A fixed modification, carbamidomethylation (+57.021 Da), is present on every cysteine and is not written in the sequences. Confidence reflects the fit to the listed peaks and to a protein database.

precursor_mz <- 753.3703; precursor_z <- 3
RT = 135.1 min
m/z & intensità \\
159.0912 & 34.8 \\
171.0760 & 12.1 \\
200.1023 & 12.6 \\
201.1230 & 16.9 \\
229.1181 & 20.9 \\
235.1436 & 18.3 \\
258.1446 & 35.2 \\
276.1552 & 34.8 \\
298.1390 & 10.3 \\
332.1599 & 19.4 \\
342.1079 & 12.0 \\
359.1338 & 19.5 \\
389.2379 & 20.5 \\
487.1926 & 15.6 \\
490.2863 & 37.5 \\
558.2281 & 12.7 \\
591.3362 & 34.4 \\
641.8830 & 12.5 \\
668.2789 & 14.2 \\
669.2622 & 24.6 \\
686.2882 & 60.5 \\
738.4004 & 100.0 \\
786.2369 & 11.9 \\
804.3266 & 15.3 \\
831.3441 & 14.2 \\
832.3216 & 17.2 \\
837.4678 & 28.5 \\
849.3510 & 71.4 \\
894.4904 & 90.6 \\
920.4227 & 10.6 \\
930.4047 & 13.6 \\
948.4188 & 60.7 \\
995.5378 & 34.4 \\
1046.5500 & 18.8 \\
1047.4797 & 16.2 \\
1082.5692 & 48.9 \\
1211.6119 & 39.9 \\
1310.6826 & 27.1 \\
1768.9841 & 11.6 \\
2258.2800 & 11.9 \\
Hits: {"WGDAGAQYVVESTGVFTTIEK": 0.99}
Elemental formula: C102H152N24O34
Calculated mass: 2257.0903 Da
Precursor error: -0.5 ppm
Explained intensity: 86%
Protein: Glyceraldehyde-3-phosphate dehydrogenase (GAPDH, A0A671WJL7)
Organism: Sparus aurata
Observed mass: 2257.089 Da
Order taken from the database: W1-D3, A4-G5, E20-K21
Marked peaks:
  159.0912 imm W
  200.1023 int(AQ)
  201.1230 int(VE-CO)
  229.1181 int(VE)
  258.1446 y2-H2O
  276.1552 y2
  359.1338 b3
  389.2379 y3
  487.1926 b5
  490.2863 y4
  558.2281 b6
  591.3362 y5
  668.2789 b7-H2O
  669.2622 b7-NH3
  686.2882 b7
  738.4004 y6
  831.3441 b8-H2O
  832.3216 b8-NH3
  837.4678 y7
  849.3510 b8
  894.4904 y8
  920.4227 a9
  930.4047 b9-H2O
  948.4188 b9
  995.5378 y9
  1047.4797 b10
  1082.5692 y10
  1211.6119 y11
  1310.6826 y12

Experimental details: The sample was taken from Sparus aurata. Recorded for this sample: material: liver; trial: net handling; time: 45 days. The digesting enzyme was trypsin. The spectra were recorded on Q Exactive.